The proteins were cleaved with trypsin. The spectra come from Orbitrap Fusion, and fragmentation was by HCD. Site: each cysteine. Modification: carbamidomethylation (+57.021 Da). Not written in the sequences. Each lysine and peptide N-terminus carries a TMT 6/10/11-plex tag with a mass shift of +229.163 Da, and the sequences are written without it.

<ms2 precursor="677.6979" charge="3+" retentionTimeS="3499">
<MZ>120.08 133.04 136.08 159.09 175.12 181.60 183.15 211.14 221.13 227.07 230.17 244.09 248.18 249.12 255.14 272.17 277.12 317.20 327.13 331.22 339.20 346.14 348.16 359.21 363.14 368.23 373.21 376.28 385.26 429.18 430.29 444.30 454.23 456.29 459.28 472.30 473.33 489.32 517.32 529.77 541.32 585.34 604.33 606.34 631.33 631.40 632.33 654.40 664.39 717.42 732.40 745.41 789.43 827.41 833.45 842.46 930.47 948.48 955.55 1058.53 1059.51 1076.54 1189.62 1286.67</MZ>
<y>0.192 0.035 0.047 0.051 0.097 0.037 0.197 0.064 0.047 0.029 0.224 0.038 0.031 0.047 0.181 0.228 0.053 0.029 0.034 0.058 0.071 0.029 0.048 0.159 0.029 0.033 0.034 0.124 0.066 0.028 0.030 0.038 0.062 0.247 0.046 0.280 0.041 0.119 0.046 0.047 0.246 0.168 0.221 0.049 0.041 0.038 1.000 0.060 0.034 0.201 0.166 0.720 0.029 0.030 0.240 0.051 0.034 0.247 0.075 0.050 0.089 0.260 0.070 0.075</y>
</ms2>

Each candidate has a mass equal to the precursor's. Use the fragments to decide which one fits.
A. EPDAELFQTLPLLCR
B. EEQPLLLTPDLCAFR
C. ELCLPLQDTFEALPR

ELCLPLQDTFEALPR (C).

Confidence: 99%
Fragment annotation: 175.12 -> y1 | 272.17 -> y2 | 385.26 -> y3 | 456.29 -> y4 | 585.34 -> y5 | 732.40 -> y6 | 833.45 -> y7 | 948.48 -> y8 | 1076.54 -> y9 | 1189.62 -> y10 | 1286.67 -> y11 | 359.21 -> b1 | 472.30 -> b2 | 632.33 -> b3 | 745.41 -> b4 | 842.46 -> b5 | 955.55 -> b6 | 255.14 -> y2-17 | 368.23 -> y3-17 | 930.47 -> y8-18 | 1058.53 -> y9-18 | 1059.51 -> y9-17 | 529.77 -> y9-18^2 | 331.22 -> a1 | 444.30 -> a2 | 604.33 -> a3 | 717.42 -> a4 | 183.15 -> LP-28 internal | 211.14 -> LP internal | 221.13 -> TF-28 internal | 244.09 -> QD internal | 249.12 -> TF internal | 277.12 -> FE internal | 339.20 -> PLQ internal | 348.16 -> FEA internal | 454.23 -> PLQD internal | 120.08 -> imm F | 133.04 -> imm C(cam) | 230.17 -> whole tag